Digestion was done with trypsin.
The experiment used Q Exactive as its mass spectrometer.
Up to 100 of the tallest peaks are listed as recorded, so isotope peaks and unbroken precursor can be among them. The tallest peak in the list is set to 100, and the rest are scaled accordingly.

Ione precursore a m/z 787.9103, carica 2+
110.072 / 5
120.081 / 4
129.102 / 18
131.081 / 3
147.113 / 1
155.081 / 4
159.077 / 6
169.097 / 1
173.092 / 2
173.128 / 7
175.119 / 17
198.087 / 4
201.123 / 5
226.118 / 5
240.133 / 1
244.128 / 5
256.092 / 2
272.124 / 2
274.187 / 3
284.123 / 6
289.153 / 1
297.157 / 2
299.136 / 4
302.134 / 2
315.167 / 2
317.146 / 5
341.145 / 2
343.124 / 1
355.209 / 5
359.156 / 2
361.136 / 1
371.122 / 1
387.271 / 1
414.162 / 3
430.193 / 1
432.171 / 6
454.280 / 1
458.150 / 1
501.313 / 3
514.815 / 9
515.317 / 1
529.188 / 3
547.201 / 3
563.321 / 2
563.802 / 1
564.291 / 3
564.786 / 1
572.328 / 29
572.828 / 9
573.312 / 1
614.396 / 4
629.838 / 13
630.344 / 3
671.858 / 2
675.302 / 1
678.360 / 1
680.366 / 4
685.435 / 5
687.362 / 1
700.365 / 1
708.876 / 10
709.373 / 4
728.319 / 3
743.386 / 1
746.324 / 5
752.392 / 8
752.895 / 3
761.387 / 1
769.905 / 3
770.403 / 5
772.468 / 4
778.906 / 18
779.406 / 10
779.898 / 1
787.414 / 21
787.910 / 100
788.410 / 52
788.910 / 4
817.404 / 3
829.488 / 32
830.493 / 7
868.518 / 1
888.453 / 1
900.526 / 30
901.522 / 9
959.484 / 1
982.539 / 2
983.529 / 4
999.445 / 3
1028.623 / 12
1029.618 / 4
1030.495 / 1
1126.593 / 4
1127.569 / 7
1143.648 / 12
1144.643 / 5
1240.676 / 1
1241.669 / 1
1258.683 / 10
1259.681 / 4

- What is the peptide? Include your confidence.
  ASGTN(+0.98)DKAGSALNLVR
Estimated confidence: 99%
Other candidates: none found

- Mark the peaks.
  a2 at 131.08; b2 at 159.08; y1 at 175.12; b3-H2O at 198.09; internal DK at 244.13; y2 at 274.19; a4 at 289.15; b4-H2O at 299.14; internal DKA at 315.17; b4 at 317.15; internal N(+0.98)DK at 359.16; internal SGTN(+0.98) at 361.14; y3 at 387.27; b5-H2O at 414.16; internal N(+0.98)DKA at 430.19; b5 at 432.17; y4 at 501.31; y10^2+ at 514.82; y10^2+ isotope at 515.32; b6-H2O at 529.19; b6 at 547.20; y11-H2O^2+ at 563.32; y11^2+ at 572.33; y11^2+ isotope at 572.83; y5 at 614.40; y12^2+ at 629.84; y12^2+ isotope at 630.34; y13-NH3^2+ at 671.86; y13^2+ at 680.37; y6 at 685.44; y14-NH3^2+ at 700.37; y14^2+ at 708.88; y14^2+ isotope at 709.37; b8-H2O at 728.32; y15-H2O^2+ at 743.39; y15^2+ at 752.39; y15^2+ isotope at 752.90; y7 at 772.47; prec-H2O^2+ at 778.91; prec-H2O^2+ isotope at 779.41; prec^2+ at 787.91; prec^2+ isotope at 788.41; prec^2+ 2nd isotope at 788.91; y8 at 829.49; y8 isotope at 830.49; y9 at 900.53; y9 isotope at 901.52; y10 at 1028.62; y10 isotope at 1029.62; y11 at 1143.65; y11 isotope at 1144.64; y12-H2O at 1240.68; y12-H2O isotope at 1241.67; y12 at 1258.68; y12 isotope at 1259.68